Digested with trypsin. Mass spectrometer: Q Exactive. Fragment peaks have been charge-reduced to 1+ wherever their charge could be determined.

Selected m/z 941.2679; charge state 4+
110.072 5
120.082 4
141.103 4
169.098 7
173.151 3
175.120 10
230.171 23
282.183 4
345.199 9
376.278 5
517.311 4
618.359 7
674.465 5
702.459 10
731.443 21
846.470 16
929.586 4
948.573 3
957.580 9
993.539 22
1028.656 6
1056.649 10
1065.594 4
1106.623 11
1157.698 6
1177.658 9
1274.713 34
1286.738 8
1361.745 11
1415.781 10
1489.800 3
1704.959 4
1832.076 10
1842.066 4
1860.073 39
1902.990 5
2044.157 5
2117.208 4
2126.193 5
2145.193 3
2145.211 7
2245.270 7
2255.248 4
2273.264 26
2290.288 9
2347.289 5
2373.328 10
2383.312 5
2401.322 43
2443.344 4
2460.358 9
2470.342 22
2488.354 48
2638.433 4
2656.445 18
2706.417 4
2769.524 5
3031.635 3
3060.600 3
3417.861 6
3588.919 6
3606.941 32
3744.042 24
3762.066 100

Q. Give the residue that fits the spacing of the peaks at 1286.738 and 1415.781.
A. Taking the difference yields 129.043, in agreement with glutamate (E), residue mass 129.043.

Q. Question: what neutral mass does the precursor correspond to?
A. 3761.042 Da, calculated as (m/z − 1.00728) × 4.

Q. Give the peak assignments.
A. 175.12 is y1 +R; 517.31 is y4 +TLQ; 618.36 is y5 +T; 731.44 is y6 +L; 846.47 is y7 +D; 993.54 is y8 +F; 1106.62 is y9 +L; 1177.66 is y10 +A; 1274.71 is y11 +P; 1361.75 is y12 +S; 1489.80 is y13 +Q; 1902.99 is y17; 2347.29 is y19 +SK[TMT6plex]; 2706.42 is y22 +TEE; 3060.60 is y26; 3417.86 is y27 +K[TMT6plex]; 345.20 is b1 +[TMT6plex]-D; 702.46 is b2 +K[TMT6plex]; 957.58 is b5 +PGT; 1056.65 is b6 +V; 1157.70 is b7 +T; 1286.74 is b8 +E; 1415.78 is b9 +E; 1860.07 is b11 +SK[TMT6plex]; 2044.16 is b13 +PS; 2145.19 is b14 +T; 2273.26 is b15 +Q; 2401.32 is b16 +Q; 2488.35 is b17 +S; 2656.45 is b19 +PA; 2769.52 is b20 +L; 3031.64 is b22 +FD; 1842.07 is b11-18; 2255.25 is b15-18; 2383.31 is b16-18; 2470.34 is b17-18; 2638.43 is b19-18; 674.47 is a2; 929.59 is a5; 1028.66 is a6; 1832.08 is a11; 2117.21 is a14; 2245.27 is a15; 2373.33 is a16; 2460.36 is a17; 3762.07 is precursor; 141.10 is internal-PA-28; 169.10 is internal-PA; 282.18 is internal-PAL; 120.08 is F immonium; 230.17 is whole tag

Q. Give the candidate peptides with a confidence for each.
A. [TMT6plex]-DK[TMT6plex]PGTVTEESK[TMT6plex]PSTQQSPALFDLTTLQR
Certainty: near certain, 99%

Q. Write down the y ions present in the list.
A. y1, y4, y5, y6, y7, y8, y9, y10, y11, y12, y13, y17, y19, y22, y26 and y27.

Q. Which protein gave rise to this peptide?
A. DNA topoisomerase (topB, Q0K5G1), residues 271 to 298.

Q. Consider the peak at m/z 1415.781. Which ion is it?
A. m/z 1415.781 is labelled b9, which refers to the first 9 residues (DKPGTVTEE), charge 1+.

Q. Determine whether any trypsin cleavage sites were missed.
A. No, none.